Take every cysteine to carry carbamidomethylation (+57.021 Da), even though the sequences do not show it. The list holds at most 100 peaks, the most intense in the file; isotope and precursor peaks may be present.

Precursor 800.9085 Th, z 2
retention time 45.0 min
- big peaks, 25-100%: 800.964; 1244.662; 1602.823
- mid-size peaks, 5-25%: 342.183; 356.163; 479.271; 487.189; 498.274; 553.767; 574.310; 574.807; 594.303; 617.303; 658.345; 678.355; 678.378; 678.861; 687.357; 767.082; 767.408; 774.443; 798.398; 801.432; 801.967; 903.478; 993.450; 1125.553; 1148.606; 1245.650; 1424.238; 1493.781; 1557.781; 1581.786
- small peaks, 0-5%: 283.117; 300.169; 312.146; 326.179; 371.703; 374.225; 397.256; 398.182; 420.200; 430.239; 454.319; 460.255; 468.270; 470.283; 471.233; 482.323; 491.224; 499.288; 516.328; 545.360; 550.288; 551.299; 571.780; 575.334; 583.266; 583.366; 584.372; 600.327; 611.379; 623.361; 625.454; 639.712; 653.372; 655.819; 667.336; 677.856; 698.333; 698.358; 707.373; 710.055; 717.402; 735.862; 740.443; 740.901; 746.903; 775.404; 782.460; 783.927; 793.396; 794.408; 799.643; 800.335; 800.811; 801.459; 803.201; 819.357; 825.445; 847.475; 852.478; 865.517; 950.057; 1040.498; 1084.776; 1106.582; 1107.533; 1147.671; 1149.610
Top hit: IDQPPFEYLSHVR
Conf.: 80%
Precursor neutral mass: 1599.802 Da
Identified fragments:
- y10, 1244.662
- y4, 498.274
- y7, 903.478
- y12-NH3²⁺, 735.862
- b11-NH3²⁺, 655.819
- y11-H2O²⁺, 677.856
- b6, 698.358

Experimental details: The sample originates from Arabidopsis thaliana. Digestion enzyme: trypsin. The peptide ions were fragmented by CID; the mass spectrometer was timsTOF Pro.